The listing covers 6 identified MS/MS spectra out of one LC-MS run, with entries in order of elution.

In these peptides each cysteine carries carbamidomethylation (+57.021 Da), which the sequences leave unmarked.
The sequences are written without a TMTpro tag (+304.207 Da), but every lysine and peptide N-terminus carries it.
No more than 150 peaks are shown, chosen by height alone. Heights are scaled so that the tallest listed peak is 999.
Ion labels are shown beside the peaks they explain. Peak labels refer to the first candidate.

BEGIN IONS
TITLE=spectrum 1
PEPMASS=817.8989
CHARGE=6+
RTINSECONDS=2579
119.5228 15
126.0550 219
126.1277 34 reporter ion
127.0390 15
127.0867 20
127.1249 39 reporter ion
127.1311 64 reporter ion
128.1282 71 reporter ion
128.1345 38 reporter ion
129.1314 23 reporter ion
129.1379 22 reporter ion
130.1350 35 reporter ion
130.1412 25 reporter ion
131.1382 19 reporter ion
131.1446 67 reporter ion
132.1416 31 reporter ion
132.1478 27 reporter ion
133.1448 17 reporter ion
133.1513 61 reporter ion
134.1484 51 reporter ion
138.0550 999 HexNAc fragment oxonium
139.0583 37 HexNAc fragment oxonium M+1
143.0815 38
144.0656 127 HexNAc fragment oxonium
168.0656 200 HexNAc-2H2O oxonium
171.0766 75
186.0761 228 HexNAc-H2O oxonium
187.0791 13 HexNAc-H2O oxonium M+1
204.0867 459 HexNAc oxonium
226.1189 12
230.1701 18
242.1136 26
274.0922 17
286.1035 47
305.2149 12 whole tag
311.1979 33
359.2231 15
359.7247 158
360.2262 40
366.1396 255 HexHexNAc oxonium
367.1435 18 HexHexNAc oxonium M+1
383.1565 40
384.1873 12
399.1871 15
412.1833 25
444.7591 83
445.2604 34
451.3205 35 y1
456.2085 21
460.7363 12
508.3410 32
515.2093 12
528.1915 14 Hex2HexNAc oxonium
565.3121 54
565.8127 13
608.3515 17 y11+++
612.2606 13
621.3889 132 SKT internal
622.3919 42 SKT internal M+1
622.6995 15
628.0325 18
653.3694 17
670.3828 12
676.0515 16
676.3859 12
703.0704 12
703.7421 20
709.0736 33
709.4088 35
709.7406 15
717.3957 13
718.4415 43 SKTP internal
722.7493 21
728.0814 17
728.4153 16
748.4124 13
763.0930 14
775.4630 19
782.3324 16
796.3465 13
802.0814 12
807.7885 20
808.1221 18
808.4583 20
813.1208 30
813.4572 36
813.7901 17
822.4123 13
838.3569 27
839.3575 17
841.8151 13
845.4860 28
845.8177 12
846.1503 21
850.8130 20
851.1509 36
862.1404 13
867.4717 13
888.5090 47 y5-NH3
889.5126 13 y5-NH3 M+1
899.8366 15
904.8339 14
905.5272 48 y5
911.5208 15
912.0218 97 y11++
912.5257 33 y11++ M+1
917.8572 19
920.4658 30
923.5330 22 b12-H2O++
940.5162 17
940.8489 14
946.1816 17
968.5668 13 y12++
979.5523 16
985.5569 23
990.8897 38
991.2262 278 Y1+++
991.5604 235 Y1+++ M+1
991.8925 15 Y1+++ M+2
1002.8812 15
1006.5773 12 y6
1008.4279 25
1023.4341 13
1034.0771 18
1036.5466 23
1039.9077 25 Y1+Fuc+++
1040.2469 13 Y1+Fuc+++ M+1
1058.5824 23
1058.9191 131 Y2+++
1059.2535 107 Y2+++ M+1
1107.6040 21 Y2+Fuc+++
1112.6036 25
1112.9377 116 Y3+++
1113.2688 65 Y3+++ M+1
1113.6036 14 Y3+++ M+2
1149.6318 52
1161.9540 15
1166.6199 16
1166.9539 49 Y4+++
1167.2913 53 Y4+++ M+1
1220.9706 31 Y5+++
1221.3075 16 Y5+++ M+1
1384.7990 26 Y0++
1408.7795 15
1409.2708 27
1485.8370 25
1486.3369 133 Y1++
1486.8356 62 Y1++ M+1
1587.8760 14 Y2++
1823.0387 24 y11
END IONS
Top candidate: N[+2133.7717]ETLALPAESKTPEVEK [0.90]
Modifications: an N-glycan of composition HexNAc5Hex6Fuc1 on N1
Bond coverage: 5 of 16
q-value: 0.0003
From protein: Target of Nesh-SH3 (ABI3BP, Q7Z7G0)
Location: 306-322

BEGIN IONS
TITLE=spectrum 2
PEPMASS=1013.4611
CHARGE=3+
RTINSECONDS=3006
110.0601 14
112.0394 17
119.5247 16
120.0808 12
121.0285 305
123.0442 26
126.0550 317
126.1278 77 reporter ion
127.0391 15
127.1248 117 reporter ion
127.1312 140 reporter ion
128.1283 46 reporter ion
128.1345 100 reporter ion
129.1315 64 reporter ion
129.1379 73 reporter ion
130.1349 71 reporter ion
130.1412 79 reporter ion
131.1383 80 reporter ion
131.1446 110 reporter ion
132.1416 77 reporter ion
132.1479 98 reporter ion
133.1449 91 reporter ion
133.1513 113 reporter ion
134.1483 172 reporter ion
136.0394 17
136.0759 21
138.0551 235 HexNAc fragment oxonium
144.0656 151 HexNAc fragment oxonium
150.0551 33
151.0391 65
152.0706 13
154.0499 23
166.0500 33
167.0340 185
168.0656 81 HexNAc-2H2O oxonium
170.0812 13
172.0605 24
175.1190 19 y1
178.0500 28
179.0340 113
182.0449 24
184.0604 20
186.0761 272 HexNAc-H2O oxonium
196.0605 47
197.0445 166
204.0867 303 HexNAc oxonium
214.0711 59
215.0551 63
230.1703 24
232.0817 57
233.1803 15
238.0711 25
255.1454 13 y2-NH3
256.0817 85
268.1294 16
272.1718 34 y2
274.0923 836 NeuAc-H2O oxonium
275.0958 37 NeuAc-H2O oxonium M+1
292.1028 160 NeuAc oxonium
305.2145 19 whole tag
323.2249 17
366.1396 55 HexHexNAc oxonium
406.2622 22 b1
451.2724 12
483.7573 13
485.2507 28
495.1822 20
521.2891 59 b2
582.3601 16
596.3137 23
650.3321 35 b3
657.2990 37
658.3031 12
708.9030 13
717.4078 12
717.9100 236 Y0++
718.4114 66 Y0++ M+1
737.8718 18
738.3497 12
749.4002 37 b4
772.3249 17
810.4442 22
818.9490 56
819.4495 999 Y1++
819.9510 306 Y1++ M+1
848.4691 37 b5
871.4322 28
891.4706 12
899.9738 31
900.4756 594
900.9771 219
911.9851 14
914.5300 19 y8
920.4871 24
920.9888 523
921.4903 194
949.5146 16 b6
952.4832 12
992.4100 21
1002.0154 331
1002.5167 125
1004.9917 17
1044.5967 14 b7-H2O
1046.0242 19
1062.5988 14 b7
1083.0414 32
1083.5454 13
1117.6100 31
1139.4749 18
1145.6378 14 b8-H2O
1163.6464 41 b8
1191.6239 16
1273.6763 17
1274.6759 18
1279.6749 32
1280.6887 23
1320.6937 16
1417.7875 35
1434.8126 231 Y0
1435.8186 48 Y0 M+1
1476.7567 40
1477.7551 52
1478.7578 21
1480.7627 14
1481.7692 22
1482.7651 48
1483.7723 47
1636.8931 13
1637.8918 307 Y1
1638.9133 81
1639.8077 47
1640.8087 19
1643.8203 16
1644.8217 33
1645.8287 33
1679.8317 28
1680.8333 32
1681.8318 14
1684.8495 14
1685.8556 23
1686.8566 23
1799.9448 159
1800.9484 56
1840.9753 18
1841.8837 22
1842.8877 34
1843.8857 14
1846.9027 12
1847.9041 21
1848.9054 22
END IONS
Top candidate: TDEVVTLTPR plus O-linked sugar of composition HexNAc2Hex2NeuAc3 (+1603.551 Da), site not determined [0.90]

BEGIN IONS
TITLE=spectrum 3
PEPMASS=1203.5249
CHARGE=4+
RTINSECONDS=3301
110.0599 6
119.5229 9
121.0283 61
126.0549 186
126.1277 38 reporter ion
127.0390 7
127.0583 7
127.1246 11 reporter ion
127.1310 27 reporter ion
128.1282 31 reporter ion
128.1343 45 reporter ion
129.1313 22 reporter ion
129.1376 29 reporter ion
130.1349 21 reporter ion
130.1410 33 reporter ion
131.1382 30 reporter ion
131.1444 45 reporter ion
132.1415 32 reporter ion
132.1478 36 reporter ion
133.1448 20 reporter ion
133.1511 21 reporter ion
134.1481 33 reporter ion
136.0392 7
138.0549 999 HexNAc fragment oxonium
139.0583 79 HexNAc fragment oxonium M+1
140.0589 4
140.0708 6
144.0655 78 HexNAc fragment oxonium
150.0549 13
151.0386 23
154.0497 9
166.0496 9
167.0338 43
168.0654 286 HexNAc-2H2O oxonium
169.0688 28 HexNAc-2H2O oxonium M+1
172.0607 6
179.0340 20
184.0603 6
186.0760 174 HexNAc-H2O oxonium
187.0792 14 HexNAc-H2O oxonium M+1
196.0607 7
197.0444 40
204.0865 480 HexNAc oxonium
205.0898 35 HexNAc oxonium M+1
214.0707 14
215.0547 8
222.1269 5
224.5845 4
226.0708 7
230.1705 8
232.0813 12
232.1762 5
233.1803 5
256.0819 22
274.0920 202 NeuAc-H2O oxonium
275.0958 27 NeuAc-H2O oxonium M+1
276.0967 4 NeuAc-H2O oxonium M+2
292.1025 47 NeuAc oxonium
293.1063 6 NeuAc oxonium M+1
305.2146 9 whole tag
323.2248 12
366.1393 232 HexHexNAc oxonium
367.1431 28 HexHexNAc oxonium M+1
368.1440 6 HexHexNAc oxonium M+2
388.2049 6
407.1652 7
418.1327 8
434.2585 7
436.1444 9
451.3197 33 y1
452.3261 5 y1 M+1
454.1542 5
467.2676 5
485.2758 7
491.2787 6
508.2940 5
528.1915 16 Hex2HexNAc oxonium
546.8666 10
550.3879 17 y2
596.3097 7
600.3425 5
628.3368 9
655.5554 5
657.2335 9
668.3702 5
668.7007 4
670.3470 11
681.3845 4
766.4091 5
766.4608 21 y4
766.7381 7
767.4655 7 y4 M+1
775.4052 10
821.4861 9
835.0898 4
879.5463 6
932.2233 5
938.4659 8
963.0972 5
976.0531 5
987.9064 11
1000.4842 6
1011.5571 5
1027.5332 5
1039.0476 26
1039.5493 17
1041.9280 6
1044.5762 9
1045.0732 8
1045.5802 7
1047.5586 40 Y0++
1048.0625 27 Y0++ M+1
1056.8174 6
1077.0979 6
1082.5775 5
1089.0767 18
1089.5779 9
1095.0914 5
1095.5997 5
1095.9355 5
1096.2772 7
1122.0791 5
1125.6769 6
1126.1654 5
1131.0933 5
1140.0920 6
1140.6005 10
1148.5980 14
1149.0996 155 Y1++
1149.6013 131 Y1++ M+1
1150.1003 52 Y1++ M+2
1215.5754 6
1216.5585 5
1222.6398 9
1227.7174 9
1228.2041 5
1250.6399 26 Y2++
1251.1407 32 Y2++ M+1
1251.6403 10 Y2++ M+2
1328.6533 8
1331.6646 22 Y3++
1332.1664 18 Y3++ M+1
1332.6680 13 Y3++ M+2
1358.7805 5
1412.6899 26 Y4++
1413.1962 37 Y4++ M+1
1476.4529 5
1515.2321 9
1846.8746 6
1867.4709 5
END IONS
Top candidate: EGHFYYNISEVK with an N-glycan of about 2717 Da, composition not settled [0.90]

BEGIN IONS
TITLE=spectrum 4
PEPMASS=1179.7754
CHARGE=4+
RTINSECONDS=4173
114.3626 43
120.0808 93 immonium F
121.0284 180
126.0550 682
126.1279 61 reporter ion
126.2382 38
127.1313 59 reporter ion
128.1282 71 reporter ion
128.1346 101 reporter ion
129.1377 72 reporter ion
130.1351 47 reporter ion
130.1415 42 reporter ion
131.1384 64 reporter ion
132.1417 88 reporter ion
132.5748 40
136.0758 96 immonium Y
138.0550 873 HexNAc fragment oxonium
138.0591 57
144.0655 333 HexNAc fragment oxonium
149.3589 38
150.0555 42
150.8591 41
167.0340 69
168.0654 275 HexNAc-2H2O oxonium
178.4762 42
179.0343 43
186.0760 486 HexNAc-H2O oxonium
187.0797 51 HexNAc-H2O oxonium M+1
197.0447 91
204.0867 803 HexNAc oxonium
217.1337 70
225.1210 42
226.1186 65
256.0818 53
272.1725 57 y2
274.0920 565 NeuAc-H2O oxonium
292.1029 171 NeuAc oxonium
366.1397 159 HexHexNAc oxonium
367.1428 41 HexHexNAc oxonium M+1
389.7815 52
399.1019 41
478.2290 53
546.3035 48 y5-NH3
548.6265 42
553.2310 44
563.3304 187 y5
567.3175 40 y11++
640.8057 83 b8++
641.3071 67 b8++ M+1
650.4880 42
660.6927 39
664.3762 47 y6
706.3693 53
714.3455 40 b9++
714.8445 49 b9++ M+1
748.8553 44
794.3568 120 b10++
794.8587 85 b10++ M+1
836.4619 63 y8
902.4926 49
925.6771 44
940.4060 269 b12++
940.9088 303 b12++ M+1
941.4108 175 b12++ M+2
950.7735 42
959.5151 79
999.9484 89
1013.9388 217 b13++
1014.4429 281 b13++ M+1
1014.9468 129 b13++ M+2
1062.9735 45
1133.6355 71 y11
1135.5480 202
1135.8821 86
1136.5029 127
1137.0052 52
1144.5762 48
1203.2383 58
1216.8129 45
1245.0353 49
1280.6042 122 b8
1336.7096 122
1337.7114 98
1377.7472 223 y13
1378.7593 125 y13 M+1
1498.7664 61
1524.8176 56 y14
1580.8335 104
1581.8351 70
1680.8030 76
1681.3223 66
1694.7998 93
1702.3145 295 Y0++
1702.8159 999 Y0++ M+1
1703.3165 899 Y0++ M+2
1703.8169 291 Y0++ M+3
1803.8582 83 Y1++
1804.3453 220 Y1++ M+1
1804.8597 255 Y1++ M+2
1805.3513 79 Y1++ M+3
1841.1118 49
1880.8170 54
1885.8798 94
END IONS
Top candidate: RLCPSSCDFCYEFPFPTVATTPPPPR, carrying O-linked sugar of composition HexNAc2Hex2NeuAc2 (+1312.455 Da) at an undetermined site [0.90]

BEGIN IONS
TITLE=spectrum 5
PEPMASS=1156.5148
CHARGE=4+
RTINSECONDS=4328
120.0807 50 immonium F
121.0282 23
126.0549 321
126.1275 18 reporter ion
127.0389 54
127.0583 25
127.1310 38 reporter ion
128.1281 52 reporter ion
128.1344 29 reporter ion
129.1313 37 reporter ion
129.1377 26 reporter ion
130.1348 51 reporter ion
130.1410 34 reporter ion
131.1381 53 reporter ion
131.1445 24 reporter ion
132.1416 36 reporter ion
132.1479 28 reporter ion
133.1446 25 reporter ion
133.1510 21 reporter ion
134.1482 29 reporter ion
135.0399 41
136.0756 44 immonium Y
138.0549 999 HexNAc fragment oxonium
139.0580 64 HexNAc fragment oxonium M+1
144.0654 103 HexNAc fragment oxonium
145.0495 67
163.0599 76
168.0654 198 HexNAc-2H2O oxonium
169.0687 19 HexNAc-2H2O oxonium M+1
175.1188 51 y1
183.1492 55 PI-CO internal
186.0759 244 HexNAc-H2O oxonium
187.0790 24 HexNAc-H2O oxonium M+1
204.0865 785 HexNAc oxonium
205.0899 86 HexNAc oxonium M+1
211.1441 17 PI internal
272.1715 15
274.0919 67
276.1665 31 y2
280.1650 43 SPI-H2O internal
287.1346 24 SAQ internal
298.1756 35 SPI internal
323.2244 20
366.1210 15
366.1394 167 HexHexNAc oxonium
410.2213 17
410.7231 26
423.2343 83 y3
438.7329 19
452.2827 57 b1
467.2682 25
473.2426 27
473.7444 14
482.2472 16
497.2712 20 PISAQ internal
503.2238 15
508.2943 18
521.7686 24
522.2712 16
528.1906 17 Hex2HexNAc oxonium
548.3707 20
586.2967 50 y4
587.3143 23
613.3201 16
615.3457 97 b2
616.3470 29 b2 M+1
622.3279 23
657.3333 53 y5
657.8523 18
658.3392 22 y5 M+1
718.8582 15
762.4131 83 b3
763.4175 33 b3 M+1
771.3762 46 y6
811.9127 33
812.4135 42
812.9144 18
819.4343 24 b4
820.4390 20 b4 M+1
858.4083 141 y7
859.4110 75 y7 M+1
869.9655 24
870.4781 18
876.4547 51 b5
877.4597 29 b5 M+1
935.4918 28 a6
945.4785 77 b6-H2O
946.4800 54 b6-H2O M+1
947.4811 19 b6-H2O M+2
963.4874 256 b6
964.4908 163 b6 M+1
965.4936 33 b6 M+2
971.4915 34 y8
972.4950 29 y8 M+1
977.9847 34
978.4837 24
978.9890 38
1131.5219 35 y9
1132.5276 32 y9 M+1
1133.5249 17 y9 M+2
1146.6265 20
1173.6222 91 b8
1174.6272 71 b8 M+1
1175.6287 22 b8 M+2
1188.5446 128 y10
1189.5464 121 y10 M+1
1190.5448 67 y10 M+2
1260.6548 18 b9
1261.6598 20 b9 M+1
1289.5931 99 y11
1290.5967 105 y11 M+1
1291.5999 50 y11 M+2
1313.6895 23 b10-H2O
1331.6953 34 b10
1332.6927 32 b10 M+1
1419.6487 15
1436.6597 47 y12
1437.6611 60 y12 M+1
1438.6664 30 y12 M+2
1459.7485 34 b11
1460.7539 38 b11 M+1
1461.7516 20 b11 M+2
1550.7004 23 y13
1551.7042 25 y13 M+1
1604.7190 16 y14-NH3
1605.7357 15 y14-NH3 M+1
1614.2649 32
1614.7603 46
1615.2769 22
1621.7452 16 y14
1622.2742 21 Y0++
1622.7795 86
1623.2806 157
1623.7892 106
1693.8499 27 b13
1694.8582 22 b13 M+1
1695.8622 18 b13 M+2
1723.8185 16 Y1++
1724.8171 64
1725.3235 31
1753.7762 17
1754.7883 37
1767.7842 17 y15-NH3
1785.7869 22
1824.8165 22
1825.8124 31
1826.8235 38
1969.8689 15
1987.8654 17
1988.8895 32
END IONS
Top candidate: FYFGGSPISAQYANFTGCISNAYFTR carrying about 1378 Da of N-glycan of unsettled composition, taking the precursor as the M+1 isotope peak [0.90]

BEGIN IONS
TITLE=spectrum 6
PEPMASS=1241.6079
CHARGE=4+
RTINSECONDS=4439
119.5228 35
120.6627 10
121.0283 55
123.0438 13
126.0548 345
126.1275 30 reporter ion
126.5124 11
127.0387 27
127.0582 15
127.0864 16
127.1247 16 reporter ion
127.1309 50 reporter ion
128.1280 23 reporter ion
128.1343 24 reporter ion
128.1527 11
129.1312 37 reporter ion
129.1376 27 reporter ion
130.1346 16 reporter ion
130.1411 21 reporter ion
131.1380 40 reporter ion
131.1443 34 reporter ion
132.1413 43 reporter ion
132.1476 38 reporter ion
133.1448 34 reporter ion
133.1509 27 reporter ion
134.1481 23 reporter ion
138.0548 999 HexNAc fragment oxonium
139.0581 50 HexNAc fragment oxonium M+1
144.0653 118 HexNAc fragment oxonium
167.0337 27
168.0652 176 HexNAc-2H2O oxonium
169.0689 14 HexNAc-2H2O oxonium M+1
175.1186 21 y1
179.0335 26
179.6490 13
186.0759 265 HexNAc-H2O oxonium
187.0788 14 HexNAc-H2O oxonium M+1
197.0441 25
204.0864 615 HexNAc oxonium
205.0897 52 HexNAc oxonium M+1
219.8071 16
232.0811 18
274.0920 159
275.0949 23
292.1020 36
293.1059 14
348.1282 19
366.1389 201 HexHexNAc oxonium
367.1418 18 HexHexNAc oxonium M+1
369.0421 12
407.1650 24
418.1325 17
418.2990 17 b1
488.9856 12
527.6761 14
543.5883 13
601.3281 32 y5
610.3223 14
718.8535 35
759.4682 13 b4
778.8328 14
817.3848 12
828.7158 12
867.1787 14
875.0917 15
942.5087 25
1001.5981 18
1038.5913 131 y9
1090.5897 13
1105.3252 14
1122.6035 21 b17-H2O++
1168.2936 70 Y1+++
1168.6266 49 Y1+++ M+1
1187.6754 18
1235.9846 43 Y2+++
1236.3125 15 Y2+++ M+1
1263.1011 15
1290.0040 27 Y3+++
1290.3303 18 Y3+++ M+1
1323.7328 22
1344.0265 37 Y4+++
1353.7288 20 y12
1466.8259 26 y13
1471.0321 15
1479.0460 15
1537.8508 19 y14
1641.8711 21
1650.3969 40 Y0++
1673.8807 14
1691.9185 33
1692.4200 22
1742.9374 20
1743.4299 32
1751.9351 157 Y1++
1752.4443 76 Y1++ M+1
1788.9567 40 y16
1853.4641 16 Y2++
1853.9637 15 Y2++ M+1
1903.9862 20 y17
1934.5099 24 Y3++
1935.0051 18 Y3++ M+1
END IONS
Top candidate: LNNLTFLYLDHNALESVPLNLPESLR plus an N-glycan near 1664 Da; its composition is open [0.90]

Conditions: Sample from Homo sapiens. Guanidine HCl extracts of valve leaflets; reduction, alkylation, trypsin/LysC digestion, C18 cleanup, TMTpro 16plex labelling, HILIC-Z glycopeptide enrichment into 16 fractions; nanoLC C18 on Orbitrap Ascend with HCD-alt-EThcD. Sample details: material: aortic valve leaflet; extract: guanidine HCl extract, glycopeptide enriched (HILIC-Z); multiplexed groups: control valve, noncalcified and calcified regions of diseased valve, pooled reference. Proteins were proteolysed with trypsin. Instrument = Orbitrap Ascend; fragmentation = HCD.